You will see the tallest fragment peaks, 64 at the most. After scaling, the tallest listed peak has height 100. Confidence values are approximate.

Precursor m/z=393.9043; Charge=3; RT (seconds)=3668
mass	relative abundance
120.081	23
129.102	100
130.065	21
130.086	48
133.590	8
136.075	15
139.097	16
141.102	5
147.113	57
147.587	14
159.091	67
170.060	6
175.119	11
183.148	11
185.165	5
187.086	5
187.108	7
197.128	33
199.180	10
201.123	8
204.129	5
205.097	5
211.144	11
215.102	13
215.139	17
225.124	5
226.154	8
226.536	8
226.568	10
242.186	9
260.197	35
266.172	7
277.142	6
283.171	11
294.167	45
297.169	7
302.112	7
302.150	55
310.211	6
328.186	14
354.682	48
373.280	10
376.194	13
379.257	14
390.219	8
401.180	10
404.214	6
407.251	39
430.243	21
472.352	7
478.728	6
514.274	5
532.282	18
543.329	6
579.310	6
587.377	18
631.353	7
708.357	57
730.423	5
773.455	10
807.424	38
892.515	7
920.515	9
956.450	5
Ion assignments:
* 147.113 = y1 +K
* 260.197 = y2 +L
* 373.280 = y3 +I
* 472.352 = y4 +V
* 587.377 = y5 +D
* 773.455 = y6 +W
* 294.167 = b2 +RH
* 147.587 = b2++
* 407.251 = b3 +L
* 204.129 = b3++
* 297.169 = b4++ +W
* 708.357 = b5 +D
* 354.682 = b5++
* 807.424 = b6 +V
* 404.214 = b6++
* 920.515 = b7 +I
* 129.102 = y1-H2O
* 130.086 = y1-NH3
* 242.186 = y2-H2O
* 277.142 = b2-NH3
* 266.172 = a2
* 379.257 = a3
* 892.515 = a7
* 187.108 = int(DV-CO)
* 215.102 = int(DV)
* 302.112 = int(WD)
* 328.186 = int(DVI)
* 401.180 = int(WDV)
* 159.091 = imm. W
What it could be:
1. RHLWDVILK | 0.99
Mods: none
Formula: C56H90N16O12
Precursor mass error: -1.1 ppm
Explained intensity: 63%
Bonds covered: 7 of 8
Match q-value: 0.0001
Protein match: ABC-type multidrug transport system, ATPase component (Ferpe_0958, H9UC25)
Protein positions: 169-177
Species: Fervidobacterium pennivorans
Order not shown by the fragments: R1-H2

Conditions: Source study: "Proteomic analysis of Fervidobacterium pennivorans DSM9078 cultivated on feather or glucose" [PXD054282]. Organism: Fervidobacterium pennivorans DSM 9078. The sample: strain: DSM 9078; genome: CP003260. The proteins had been digested by trypsin. Recorded on Orbitrap Exploris 480.